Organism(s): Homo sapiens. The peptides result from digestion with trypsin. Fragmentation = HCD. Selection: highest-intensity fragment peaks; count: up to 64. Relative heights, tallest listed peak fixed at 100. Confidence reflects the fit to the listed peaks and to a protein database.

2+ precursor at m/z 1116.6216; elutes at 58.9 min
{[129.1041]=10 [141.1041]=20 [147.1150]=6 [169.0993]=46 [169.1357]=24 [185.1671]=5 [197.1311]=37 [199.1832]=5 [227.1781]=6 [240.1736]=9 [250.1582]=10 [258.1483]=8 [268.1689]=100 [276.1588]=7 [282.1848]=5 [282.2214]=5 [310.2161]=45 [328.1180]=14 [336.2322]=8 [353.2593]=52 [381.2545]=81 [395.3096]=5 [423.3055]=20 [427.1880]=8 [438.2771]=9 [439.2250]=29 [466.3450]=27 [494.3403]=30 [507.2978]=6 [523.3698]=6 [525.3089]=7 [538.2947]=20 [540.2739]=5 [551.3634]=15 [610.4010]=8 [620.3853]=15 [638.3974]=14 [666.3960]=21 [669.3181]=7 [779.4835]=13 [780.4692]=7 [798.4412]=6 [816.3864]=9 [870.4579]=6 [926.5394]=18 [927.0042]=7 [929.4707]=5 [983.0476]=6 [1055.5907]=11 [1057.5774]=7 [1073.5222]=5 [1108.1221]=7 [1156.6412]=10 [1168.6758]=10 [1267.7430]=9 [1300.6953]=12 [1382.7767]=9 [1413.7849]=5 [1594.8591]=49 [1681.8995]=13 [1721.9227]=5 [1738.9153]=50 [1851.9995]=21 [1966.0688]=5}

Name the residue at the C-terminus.
Residue: lysine (K).

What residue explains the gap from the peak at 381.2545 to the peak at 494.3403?
The peaks are 113.0858 apart, matching leucine or isoleucine (L/I) with residue mass 113.0841.

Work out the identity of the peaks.
m/z 147.1150: y1
m/z 276.1588: y2
m/z 439.2250: y3
m/z 538.2947: y4
m/z 666.3960: y5
m/z 779.4835: y6
m/z 926.5394: y7
m/z 1055.5907: y8
m/z 1168.6758: y9
m/z 1267.7430: y10
m/z 1382.7767: y11
m/z 1594.8591: y13
m/z 1681.8995: y14
m/z 1738.9153: y15
m/z 1851.9995: y16
m/z 983.0476: y17++
m/z 169.0993: b2
m/z 268.1689: b3
m/z 381.2545: b4
m/z 494.3403: b5
m/z 551.3634: b6
m/z 638.3974: b7
m/z 129.1041: y1-H2O
m/z 258.1483: y2-H2O
m/z 250.1582: b3-H2O
m/z 620.3853: b7-H2O
m/z 141.1041: a2
m/z 240.1736: a3
m/z 353.2593: a4
m/z 466.3450: a5
m/z 523.3698: a6
m/z 610.4010: a7
m/z 1108.1221: p-NH3++
m/z 169.1357: internal PV-CO
m/z 197.1311: internal PV
m/z 199.1832: internal IL-CO
m/z 227.1781: internal IL
m/z 310.2161: internal PVI
m/z 328.1180: internal PDD
m/z 423.3055: internal PVIL
m/z 427.1880: internal PDDV
m/z 540.2739: internal PDDVL
m/z 669.3181: internal PDDVLE

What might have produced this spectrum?
APVILGSPDDVLEFLKVYEK, probability 0.99

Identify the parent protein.
Fructose-1,6-bisphosphatase 1 (FBP1, P09467), residues 315 to 334.

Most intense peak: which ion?
m/z 268.1689 represents b3, namely the first 3 residues (APV), charge 1+.

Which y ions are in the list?
y1, y2, y3, y4, y5, y6, y7, y8, y9, y10, y11, y13, y14, y15, y16 and y17.